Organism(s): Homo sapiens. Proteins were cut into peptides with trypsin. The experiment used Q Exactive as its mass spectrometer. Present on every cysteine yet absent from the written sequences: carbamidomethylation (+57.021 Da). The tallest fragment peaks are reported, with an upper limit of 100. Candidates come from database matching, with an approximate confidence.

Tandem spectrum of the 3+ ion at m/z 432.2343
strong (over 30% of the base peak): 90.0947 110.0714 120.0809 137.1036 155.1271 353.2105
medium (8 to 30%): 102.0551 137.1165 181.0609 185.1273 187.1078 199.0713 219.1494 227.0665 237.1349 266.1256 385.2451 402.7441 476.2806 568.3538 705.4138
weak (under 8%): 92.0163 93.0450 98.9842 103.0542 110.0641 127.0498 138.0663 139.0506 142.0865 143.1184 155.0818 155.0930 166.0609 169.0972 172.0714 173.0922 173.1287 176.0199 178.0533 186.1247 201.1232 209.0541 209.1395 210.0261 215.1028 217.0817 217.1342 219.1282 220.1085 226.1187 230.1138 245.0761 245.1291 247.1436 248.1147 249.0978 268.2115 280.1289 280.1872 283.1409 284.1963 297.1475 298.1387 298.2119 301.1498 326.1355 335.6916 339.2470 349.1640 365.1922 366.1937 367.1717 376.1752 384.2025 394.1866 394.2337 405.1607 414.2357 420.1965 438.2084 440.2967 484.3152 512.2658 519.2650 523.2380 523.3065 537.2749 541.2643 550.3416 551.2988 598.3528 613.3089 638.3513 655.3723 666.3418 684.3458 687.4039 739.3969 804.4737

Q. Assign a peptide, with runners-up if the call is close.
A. EDVFVHQTAIK(+8.01)
Estimated confidence: 0.99
Alternatives: none close

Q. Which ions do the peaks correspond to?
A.
155.1271 → y1
268.2115 → y2
339.2470 → y3
440.2967 → y4
568.3538 → y5
705.4138 → y6
353.2105 → y6(2+)
402.7441 → y7(2+)
476.2806 → y8(2+)
245.0761 → b2
137.1165 → y1-18
550.3416 → y5-18
687.4039 → y6-18
394.2337 → y7-17(2+)
227.0665 → b2-18
326.1355 → b3-18
102.0551 → a1
217.0817 → a2
155.0818 → int TA-18
173.0922 → int TA
185.1273 → int AI
187.1078 → int DV-28
209.1395 → int VH-28
215.1028 → int DV
219.1494 → int VF-28
230.1138 → int QT
237.1349 → int VH
247.1436 → int VF
266.1256 → int HQ
283.1409 → int QTA-18
301.1498 → int QTA
349.1640 → int HQT-18
365.1922 → int VHQ
367.1717 → int HQT
384.2025 → int FVH
414.2357 → int QTAI
438.2084 → int HQTA
512.2658 → int FVHQ
110.0714 → imm(H)
120.0809 → imm(F)

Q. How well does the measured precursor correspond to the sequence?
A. The calculated m/z comes out at 432.2342, for an error of +0.2 ppm.

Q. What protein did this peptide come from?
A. Y-box-binding protein 1 (YBX1, P67809), residues 82 to 92 (shared; other genes: 2).

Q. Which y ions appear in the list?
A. y1, y2, y3, y4, y5, y6, y7 and y8.